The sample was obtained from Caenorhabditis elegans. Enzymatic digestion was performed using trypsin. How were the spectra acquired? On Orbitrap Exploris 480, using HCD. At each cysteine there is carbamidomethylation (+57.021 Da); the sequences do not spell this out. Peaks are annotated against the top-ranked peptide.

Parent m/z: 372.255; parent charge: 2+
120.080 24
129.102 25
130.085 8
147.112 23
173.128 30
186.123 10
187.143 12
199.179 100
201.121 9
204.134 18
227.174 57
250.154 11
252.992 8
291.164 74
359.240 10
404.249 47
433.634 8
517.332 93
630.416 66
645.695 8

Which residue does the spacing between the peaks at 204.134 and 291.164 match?
The separation is 87.030, consistent with serine (S) at residue mass 87.032.

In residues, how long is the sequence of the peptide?
Residue count: 7.

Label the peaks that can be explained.
129.10: y1-H2O; 130.09: y1-NH3; 147.11: y1; 173.13: LS-CO internal; 186.12: y2-H2O; 199.18: a2; 201.12: LS internal; 204.13: y2; 227.17: b2; 291.16: y3; 404.25: y4; 517.33: y5; 630.42: y6

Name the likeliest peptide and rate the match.
ILILSGK
Probability: 0.99

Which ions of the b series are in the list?
b2.

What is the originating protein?
Cytosolic Fe-S cluster assembly factor NUBP1 homolog (nubp-1, Q93459), residues 61 to 67.